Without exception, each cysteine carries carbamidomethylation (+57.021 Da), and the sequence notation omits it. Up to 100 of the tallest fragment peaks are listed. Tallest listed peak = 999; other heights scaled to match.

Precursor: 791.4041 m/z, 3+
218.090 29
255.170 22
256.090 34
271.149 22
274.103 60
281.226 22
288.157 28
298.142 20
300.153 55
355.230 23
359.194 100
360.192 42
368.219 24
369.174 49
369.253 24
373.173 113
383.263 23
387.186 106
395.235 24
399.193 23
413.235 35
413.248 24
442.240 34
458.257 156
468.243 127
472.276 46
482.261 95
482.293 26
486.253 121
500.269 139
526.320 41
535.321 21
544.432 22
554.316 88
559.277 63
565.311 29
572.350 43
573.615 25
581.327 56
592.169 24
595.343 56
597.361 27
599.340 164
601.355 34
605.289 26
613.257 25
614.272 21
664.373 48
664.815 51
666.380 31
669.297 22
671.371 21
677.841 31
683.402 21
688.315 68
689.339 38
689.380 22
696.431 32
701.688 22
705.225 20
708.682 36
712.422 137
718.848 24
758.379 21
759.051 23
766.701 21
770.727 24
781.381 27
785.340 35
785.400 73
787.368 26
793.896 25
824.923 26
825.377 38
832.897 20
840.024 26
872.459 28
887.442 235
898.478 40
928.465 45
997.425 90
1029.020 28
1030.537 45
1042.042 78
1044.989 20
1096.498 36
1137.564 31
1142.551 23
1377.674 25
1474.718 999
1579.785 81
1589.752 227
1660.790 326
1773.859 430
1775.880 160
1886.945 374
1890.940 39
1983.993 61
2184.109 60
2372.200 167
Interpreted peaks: y5 at 559.277, y6 +E at 688.315, y7 +H at 825.377, y9 +GD at 997.425, y10 +V at 1096.498, y11++ +L at 605.289, y13 +PA at 1377.674, y13++ at 689.339, y14 +P at 1474.718, y15 +D at 1589.752, y16 +A at 1660.790, y17 +L at 1773.859, y17++ at 887.442, y18 +I at 1886.945, y20++ +GL at 1029.020, y22+++ +SE at 758.379, b4 at 373.173, b5 +L at 486.253, b6 +I at 599.340, b7 +L at 712.422, b9 +AD at 898.478, y3-H2O at 387.186, b3-H2O at 298.142, b5-H2O at 468.243, b6-H2O at 581.327, a3 at 288.157, precursor-H2O+++ at 785.400, precursor at 2372.200, internal SEG at 274.103, internal PPALVG at 535.321
ID: VSEGLILADPPALVGDHEGPEEK (confidence 99%)
Formula: C104H166N26O37 | Mass error: -0.1 ppm | Explained intensity: 60% | Bond coverage: 15 of 22 | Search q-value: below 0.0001 | From protein: Ribosome maturation factor RimM (rimM, Q9A2B4) | Position in protein: 159-181 | Residues whose order the peaks leave open: S2-E3, P11-A12, G15-D16, G19-K23

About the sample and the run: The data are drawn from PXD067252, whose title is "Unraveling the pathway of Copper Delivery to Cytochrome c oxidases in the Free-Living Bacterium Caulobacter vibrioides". Origin (species): Caulobacter vibrioides NA1000. Experimental condition: strain: NA1000; material: whole cells. Proteolytic enzyme: trypsin. Acquisition instrument: timsTOF Pro.